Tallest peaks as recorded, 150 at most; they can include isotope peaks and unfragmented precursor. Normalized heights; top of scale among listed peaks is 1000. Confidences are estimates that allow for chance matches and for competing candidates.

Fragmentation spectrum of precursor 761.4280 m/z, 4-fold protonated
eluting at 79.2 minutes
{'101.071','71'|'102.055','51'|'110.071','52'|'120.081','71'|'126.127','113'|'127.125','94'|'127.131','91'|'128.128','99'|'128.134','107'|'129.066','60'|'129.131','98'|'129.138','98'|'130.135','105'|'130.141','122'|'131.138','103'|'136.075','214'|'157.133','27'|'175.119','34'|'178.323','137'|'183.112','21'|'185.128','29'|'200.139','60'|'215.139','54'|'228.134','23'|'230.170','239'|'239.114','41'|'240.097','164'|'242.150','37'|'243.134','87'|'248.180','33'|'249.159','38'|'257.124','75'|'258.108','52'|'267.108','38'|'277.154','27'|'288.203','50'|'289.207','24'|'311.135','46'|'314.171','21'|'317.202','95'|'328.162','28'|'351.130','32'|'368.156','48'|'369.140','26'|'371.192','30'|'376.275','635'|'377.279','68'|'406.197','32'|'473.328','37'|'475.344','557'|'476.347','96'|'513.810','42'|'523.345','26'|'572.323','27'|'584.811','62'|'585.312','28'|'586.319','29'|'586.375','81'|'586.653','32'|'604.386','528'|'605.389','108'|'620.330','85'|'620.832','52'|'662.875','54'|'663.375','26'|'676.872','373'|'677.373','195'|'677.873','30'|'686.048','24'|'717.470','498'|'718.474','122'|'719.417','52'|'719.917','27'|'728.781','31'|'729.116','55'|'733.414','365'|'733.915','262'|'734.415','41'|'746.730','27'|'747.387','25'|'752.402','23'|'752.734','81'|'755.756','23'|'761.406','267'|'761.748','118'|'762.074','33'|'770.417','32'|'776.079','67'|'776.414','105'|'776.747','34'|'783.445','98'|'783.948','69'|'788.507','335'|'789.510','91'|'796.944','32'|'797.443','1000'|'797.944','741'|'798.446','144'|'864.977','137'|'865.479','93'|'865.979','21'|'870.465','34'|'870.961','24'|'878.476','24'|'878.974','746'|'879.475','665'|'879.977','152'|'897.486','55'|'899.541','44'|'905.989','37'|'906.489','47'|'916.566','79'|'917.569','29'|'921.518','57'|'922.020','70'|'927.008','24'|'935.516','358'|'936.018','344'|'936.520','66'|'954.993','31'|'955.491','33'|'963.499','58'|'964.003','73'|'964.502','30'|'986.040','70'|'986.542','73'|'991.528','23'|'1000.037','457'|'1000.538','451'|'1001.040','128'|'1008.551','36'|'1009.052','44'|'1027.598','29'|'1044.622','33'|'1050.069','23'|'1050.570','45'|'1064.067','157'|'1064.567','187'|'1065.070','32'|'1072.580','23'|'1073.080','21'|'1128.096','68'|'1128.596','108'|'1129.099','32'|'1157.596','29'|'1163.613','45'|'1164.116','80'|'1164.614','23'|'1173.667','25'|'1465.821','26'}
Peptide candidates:
1) [TMT6plex]-SPTGPLDRDALLQYLEQQALEVK[TMT6plex] (confidence 99%)
PTMs: a TMT 6/10/11-plex tag on the N-terminus and a TMT 6/10/11-plex tag on K23
Molecular formula: C130[13C]8H226N32[15N]2O42
Mass error: +0.9 ppm
Matched intensity: 80%
Bonds covered: 17 of 22
Protein match: Tropomodulin-4 (Tmod4, Q9JLH8)
Residues: 58-80
Species: Mus musculus
Marked peaks:
mz,ion
101.07,Q immonium
102.06,E immonium
126.13,tag reporter
127.13,tag reporter
127.13,tag reporter
128.13,tag reporter
128.13,tag reporter
129.13,tag reporter
129.14,tag reporter
130.14,tag reporter
130.14,tag reporter
131.14,tag reporter
136.08,Y immonium
157.13,internal AL-CO
185.13,internal AL
215.14,internal LE-CO
230.17,tag ion
240.10,internal EQ-H2O
242.15,internal LQ
243.13,internal LE
249.16,internal YL-CO
257.12,internal QQ
258.11,internal EQ
277.15,internal YL
314.17,internal ALE
317.20,b1
328.16,internal QQA
371.19,internal LEQ
376.28,y1
377.28,y1+i
406.20,internal YLE
475.34,y2
476.35,y2+i
513.81,y7-H2O^2
572.32,b4
584.81,b9^2
585.31,b9^2+i
586.38,y3-H2O
604.39,y3
605.39,y3+i
620.33,b10^2
620.83,b10^2+i
676.87,b11^2
677.37,b11^2+i
677.87,b11^2+2i
717.47,y4
718.47,y4+i
733.41,b12^2
733.92,b12^2+i
734.42,b12^2+2i
788.51,y5
789.51,y5+i
797.44,b13^2
797.94,b13^2+i
798.45,b13^2+2i
870.47,b14-NH3^2
870.96,b14-NH3^2+i
878.97,b14^2
879.48,b14^2+i
879.98,b14^2+2i
897.49,b7
899.54,y6-NH3
916.57,y6
917.57,y6+i
927.01,b15-NH3^2
935.52,b15^2
936.02,b15^2+i
936.52,b15^2+2i
991.53,b16-NH3^2
1000.04,b16^2
1000.54,b16^2+i
1001.04,b16^2+2i
1027.60,y7-NH3
1044.62,y7
1064.07,b17^2
1064.57,b17^2+i
1065.07,b17^2+2i
1128.10,b18^2
1128.60,b18^2+i
1129.10,b18^2+2i
1163.61,b19^2
1164.12,b19^2+i
1164.61,b19^2+2i
1173.67,y8
1465.82,b12

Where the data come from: Sample species: Mus musculus. Recorded for this sample: strain: C57BL/6J; material: quadriceps muscle; extract: TiO2 phosphopeptide enrichment (acetyl-lysine flow-through); sex: female; mixed groups: young, aged, aged + Corylin, pooled reference. The digest was prepared with trypsin. The mass spectrometer was Orbitrap Fusion Lumos.